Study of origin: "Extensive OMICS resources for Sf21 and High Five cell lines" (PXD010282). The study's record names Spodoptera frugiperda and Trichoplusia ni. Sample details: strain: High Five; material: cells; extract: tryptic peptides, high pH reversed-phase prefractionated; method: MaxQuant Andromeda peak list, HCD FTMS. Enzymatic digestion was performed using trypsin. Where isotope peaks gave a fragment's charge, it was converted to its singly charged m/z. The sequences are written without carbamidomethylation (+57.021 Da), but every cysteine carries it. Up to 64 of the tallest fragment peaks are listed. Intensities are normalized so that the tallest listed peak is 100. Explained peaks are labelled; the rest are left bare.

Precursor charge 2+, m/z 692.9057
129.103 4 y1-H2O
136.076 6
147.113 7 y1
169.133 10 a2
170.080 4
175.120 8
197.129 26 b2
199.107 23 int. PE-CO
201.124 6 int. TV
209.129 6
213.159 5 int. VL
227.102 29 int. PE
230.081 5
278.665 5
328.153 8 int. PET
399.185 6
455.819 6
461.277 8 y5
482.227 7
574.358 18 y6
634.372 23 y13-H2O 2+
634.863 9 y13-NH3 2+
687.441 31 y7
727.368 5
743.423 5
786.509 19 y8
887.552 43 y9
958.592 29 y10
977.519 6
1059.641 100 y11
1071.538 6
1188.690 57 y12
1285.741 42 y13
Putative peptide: VPETATVLLSGGIK
Posterior probability: 0.99
Lower-ranked matches: none in contention
PTMs: none | Calculated monoisotopic mass: 1383.7973 Da | Backbone bonds with an ion: 10 of 13 | Stretches of unproven order: S10-I13